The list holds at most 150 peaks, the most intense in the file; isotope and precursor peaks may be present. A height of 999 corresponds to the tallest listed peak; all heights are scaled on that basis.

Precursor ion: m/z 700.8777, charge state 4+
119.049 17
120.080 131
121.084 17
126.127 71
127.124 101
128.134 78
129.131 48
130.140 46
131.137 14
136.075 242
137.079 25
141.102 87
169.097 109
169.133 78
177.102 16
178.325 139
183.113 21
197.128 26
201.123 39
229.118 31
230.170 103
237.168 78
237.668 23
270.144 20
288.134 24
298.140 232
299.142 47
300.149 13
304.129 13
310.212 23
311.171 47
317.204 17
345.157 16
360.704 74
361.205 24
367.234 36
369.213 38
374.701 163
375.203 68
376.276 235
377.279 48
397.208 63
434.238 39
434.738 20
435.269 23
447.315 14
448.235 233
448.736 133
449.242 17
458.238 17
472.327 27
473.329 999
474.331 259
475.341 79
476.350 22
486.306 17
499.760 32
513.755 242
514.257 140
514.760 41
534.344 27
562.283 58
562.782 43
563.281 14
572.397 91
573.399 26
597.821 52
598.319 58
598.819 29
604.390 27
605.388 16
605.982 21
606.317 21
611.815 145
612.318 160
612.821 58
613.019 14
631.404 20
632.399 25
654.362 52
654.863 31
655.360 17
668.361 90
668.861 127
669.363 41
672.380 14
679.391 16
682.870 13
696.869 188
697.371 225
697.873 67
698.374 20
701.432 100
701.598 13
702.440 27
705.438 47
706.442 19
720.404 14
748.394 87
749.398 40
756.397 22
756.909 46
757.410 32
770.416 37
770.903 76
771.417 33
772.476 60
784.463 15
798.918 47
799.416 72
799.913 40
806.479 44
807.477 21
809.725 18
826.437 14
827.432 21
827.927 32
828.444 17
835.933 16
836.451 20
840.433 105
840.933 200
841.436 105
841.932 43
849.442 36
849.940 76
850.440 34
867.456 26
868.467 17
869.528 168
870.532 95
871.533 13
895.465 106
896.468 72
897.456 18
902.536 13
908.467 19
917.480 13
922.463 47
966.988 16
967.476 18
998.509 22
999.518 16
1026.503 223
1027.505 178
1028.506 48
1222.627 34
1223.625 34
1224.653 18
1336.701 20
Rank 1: [TMT6plex]-LND[Dehydrated]GHFMPVLGFGTYAPAEVPK[TMT6plex], fairly confident, 85%
Theoretical neutral mass: 2799.4824 Da
Mass error: -0.2 ppm
Share of listed intensity explained: 78%
Bonds covered: 14 of 21
Observed mass: 2799.482 Da
Residues whose order the peaks leave open: L1-H5, F12-G13, Y15-A16, A18-E19
Interpreted peaks:
  473.329 y2
  474.331 y2 isotope
  513.755 b7++
  136.075 imm(Y)
  376.276 y1
  448.235 b6++
  298.140 internal PAE
  697.371 b11++ isotope
  1026.503 b7
  840.933 b14-H2O++ isotope
  696.869 b11++
  1027.505 b7 isotope
  869.528 y6
  374.701 b5++
  612.318 b9++ isotope
  611.815 b9++
  514.257 b7++ isotope
  448.736 b6++ isotope
  120.080 imm(F)
  668.861 b10++ isotope
  169.097 internal AP
  895.465 b6
  840.433 b14-H2O++
  841.436 b14-H2O++ 2nd isotope
  230.170 tag ion
  127.124 tag reporter
  870.532 y6 isotope
  572.397 y3
  668.361 b10++
  748.394 b5
  141.102 internal AP-CO
  237.168 y2++
  169.133 internal PV-CO
  128.134 tag reporter
  896.468 b6 isotope
  799.416 b13++ isotope
  126.127 tag reporter
  375.203 internal LGFG
  697.873 b11++ 2nd isotope
  397.208 internal PAEV
  772.476 y5
  612.821 b9++ 2nd isotope
  562.283 b8++
  1028.506 b7 2nd isotope
  129.131 tag reporter
  377.279 y1 isotope
  299.142 internal PAE isotope
  798.918 b13++
  922.463 b15-NH3++
  130.140 tag reporter
  562.782 b8++ isotope
  841.932 b14-H2O++ 3rd isotope
  669.363 b10++ 2nd isotope
  514.760 b7++ 2nd isotope
  799.913 b13++ 2nd isotope
  749.398 b5 isotope
  201.123 internal EV-CO
  367.234 internal PVLG
  849.442 b14++
  1222.627 b9
  1223.625 b9 isotope
  229.118 internal EV
  573.399 y3 isotope
  197.128 internal PV
  137.079 imm(Y) isotope
  435.269 y6++
  310.212 internal PVL
  237.668 y2++ isotope
  998.509 a7
  698.374 b11++ 3rd isotope
  121.084 imm(F) isotope
  449.242 b6++ 2nd isotope
  999.518 a7 isotope
  131.137 tag reporter
  720.404 a5
  563.281 b8++ 2nd isotope
  871.533 y6 2nd isotope

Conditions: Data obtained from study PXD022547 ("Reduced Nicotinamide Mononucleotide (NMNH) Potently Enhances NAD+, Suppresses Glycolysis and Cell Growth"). Sample source (organism): Homo sapiens. Conditions of this sample: material: cultured cells. The protease used was trypsin. For these measurements the instrument was Orbitrap Fusion Lumos and fragmentation was done by HCD.